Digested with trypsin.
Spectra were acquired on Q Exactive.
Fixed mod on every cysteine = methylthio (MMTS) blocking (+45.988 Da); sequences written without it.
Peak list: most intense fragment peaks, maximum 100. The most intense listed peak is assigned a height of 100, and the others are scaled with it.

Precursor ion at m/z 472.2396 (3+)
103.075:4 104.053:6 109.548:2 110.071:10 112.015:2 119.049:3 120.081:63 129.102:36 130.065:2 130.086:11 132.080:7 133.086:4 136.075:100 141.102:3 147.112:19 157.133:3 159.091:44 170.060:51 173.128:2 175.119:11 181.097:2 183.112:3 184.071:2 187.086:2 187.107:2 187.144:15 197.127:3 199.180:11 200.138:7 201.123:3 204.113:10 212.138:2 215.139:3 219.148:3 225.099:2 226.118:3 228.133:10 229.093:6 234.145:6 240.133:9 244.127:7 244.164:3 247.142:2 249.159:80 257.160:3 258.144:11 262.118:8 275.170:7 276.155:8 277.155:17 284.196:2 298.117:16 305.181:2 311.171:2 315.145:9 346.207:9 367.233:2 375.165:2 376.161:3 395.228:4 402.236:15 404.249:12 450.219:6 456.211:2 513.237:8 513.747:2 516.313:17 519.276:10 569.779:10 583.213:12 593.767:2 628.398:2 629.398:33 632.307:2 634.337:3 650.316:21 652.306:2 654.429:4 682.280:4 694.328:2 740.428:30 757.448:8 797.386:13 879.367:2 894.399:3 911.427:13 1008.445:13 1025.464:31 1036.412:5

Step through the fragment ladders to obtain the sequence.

The 3+ precursor at m/z 472.2396 corresponds to a neutral mass of 1413.697 Da.

y ladder, read from the C-terminal end, beginning with water plus a proton (19.018):
y1 147.112: +128.094 = K
y2 276.155: +129.043 = E
y3 404.249: +128.094 = K
y4 519.276: +115.027 = D
y5 650.316: +131.040 = M
y6 797.386: +147.070 = F
y7 911.427: +114.041 = N
y8 1025.464: +114.037 = N
Going from the last y ion to the whole peptide (MH+): 389.24 = an unresolved gap

Partial sequence: <gap 389.24>NNFMDKEK.

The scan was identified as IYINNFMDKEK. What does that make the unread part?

389.24 Da is IYI, whose residues add up to 389.231.
Total: 1413.696 Da calculated, 1413.697 Da from the precursor.

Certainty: firm, 99%
Peak identities: imm. M at 104.053 | imm. F at 120.081 | y1-H2O at 129.102 | y1-NH3 at 130.086 | imm. Y at 136.075 | y1 at 147.112 | int. IN-CO at 200.138 | int. IN at 228.133 | int. NN at 229.093 | int. DK at 244.127 | a2 at 249.159 | y2-H2O at 258.144 | int. NF at 262.118 | y2 at 276.155 | b2 at 277.155 | int. NNF at 376.161 | y3 at 404.249 | y8^2 at 513.237 | y4 at 519.276 | y9^2 at 569.779 | y5-H2O at 632.307 | y5 at 650.316 | y6 at 797.386 | y7-NH3 at 894.399 | y7 at 911.427 | y8-NH3 at 1008.445 | y8 at 1025.464